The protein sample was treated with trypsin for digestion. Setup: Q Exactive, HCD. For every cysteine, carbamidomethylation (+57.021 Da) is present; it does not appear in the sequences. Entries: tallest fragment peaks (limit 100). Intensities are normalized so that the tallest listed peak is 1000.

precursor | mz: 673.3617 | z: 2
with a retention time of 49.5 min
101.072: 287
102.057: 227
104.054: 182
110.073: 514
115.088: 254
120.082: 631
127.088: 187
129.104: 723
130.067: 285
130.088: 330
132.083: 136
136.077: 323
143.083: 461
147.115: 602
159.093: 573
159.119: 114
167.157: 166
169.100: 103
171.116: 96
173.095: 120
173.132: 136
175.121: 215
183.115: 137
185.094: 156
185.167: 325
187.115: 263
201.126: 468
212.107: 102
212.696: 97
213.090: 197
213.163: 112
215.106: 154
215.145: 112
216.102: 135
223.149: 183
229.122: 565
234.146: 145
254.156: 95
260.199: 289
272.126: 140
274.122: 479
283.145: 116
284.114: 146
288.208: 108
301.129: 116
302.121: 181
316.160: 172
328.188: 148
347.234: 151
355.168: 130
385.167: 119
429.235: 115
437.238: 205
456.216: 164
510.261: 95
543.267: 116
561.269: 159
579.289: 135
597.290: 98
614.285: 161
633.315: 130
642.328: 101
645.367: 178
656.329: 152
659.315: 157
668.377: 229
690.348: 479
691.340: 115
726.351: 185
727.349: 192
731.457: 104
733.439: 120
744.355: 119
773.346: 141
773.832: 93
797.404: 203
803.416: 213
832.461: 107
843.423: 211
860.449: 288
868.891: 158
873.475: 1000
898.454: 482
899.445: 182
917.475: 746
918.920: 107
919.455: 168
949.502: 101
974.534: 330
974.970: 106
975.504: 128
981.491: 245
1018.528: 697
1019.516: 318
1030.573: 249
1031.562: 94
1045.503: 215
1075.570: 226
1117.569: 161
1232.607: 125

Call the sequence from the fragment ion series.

Precursor: m/z 673.3617; charge: 2+; neutral mass: 1344.709 Da.

The y series is read from the C-terminus and starts from water plus a proton (19.018):
y1 175.121: +156.103 = R
y2 288.208: +113.087 = L/I
y? 633.315: +345.107 = residues left unassigned
y? 690.348: +57.033 = G
y? 803.416: +113.068 = L/I
y? 860.449: +57.033 = G
y? 917.475: +57.026 = G
y? 1018.528: +101.053 = T
y? 1232.607: +214.079 = a gap, perhaps D + V
The gap from the last y ion to the whole peptide (MH+) is 113.11, which corresponds to L/I

b series (read from the N-terminus; start 1.007, a proton):
b2 229.122: +228.115 = a gap, perhaps D + L/I, or E + V
b3 328.188: +99.066 = V
b4 429.235: +101.047 = T
b? 543.267: +114.032 = perhaps N, or G + G

From b 229.122, y 1232.607 and the neutral mass: 115.01 = D

Result: LDVTGGLG{345.107}LR, incomplete where a mass is shown. L = Leu or Ile.

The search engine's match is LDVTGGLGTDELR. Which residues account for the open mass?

TDE weighs 345.117, for the gap of 345.107.
Whole peptide: calculated 1344.689 Da, measured 1344.709.

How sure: 0.99
Identified fragments:
Imm-E: 102.057
y1: 175.121
a2: 201.126
b2: 229.122
y2: 288.208
b3: 328.188
b4: 429.235
b6: 543.267
y5: 633.315
y6: 690.348
y7: 803.416
y8-NH3: 843.423
y8: 860.449
y9-H2O: 899.445
y9: 917.475
y10: 1018.528
y11: 1117.569
y12: 1232.607